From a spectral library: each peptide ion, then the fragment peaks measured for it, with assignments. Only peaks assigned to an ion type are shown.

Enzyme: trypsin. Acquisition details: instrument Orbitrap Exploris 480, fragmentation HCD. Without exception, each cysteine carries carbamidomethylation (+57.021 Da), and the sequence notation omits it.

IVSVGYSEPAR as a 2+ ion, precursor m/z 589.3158
[136.076, 4] (imm. Y)
[158.092, 13] (y1-NH3)
[159.113, 19] (int VS-CO)
[175.119, 8] (y1)
[185.165, 67] (a2)
[187.108, 11] (int VS)
[213.160, 35] (b2)
[244.129, 3] (int SVG)
[282.181, 17] (b3-H2O)
[300.192, 11] (b3)
[326.183, 4] (y3-NH3)
[343.210, 11] (y3)
[381.250, 4] (b4-H2O)
[472.252, 4] (y4)
[559.283, 14] (y5)
[722.347, 14] (y6)
[779.368, 68] (y7)
[878.440, 27] (y8)
[947.460, 3] (y9-H2O)
[965.469, 100] (y9)
[1064.537, 8] (y10)
Confidence: 0.99

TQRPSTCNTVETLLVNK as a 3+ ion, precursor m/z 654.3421
[129.102, 39] (y1-H2O)
[133.043, 13] (imm. C(cam))
[147.113, 23] (y1)
[212.103, 17] (b2-H2O)
[230.113, 12] (b2)
[261.156, 41] (y2)
[360.225, 28] (y3)
[386.214, 28] (b3)
[473.213, 15] (b8++)
[473.309, 22] (y4)
[514.732, 49] (b9-H2O++)
[523.738, 49] (b9++)
[586.394, 12] (y5)
[671.351, 20] (b6)
[687.441, 35] (y6)
[798.472, 12] (y7-H2O)
[816.483, 100] (y7)
[831.376, 23] (b7)
[915.552, 35] (y8)
[945.419, 22] (b8)
[1028.458, 14] (b9-H2O)
[1046.466, 17] (b9)
Confidence: 0.99

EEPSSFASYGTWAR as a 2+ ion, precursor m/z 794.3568
[102.055, 20] (a1)
[120.081, 34] (imm. F)
[136.076, 33] (imm. Y)
[175.119, 29] (y1)
[231.097, 25] (a2)
[254.113, 25] (int PSS-H2O)
[259.092, 18] (b2)
[272.124, 16] (int PSS)
[590.305, 37] (y5)
[665.317, 92] (y12++)
[753.369, 34] (y6)
[840.400, 83] (y7)
[911.436, 100] (y8)
[1058.505, 53] (y9)
[1145.536, 57] (y10)
[1232.569, 42] (y11)
[1329.623, 45] (y12)
Confidence: 0.99

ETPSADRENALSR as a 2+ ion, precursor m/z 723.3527
[112.087, 2] (imm. R-NH3)
[158.092, 2] (y1-NH3)
[175.119, 12] (y1)
[185.092, 4] (int PS)
[203.102, 3] (a2)
[213.087, 2] (b2-H2O)
[231.097, 3] (b2)
[245.125, 4] (y2-NH3)
[262.150, 2] (y2)
[371.156, 2] (int PSAD)
[423.233, 33] (y7++)
[446.271, 1] (y4)
[516.265, 1] (y9++)
[560.315, 5] (y5)
[599.794, 23] (y11-NH3++)
[608.308, 12] (y11++)
[649.828, 2] (y12-H2O++)
[650.320, 2] (y12-NH3++)
[658.831, 33] (y12++)
[689.357, 3] (y6)
[714.347, 100] (p-H2O++)
[757.348, 1] (b7)
[828.432, 2] (y7-NH3)
[845.459, 2] (y7)
[886.392, 3] (b8)
[943.461, 3] (y8-NH3)
[1000.434, 1] (b9)
[1014.501, 2] (y9-NH3)
[1071.473, 2] (b10)
[1101.529, 4] (y10-NH3)
[1166.542, 1] (b11-H2O)
[1184.559, 2] (b11)
[1198.579, 9] (y11-NH3)
[1215.606, 1] (y11)
[1253.578, 2] (b12-H2O)
[1271.587, 6] (b12)
Confidence: 0.99

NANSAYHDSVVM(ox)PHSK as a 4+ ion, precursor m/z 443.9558
[110.071, 46] (imm. H)
[129.102, 80] (y1-H2O)
[136.076, 32] (imm. Y)
[147.113, 15] (y1)
[158.092, 71] (a2)
[169.061, 19] (b2-NH3)
[186.087, 34] (b2)
[234.145, 18] (y2)
[234.632, 15] (y4++)
[283.104, 11] (b3-NH3)
[357.684, 15] (y6++)
[371.204, 24] (y3)
[439.208, 13] (y11+++)
[439.542, 15] (y11+++ isotope)
[450.245, 13] (y4-H2O)
[468.256, 100] (y4)
[551.294, 15] (y5-CH4SO)
[576.777, 25] (y10++)
[615.292, 32] (y5)
[650.364, 12] (y6-CH4SO)
[658.312, 12] (y11++)
[693.827, 11] (y12++)
[714.360, 29] (y6)
[737.343, 16] (y13++)
[1015.488, 11] (y9)
Confidence: 0.99

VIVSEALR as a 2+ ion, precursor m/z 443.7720
[102.055, 4] (imm. E)
[157.133, 13] (int AL-CO)
[158.092, 5] (y1-NH3)
[175.119, 26] (y1)
[185.129, 11] (int AL)
[185.165, 76] (a2)
[187.107, 4] (int VS)
[213.160, 35] (b2)
[288.203, 5] (y2)
[359.240, 6] (y3)
[488.282, 6] (y4)
[575.315, 40] (y5)
[674.383, 100] (y6)
[787.467, 9] (y7)
Confidence: 0.99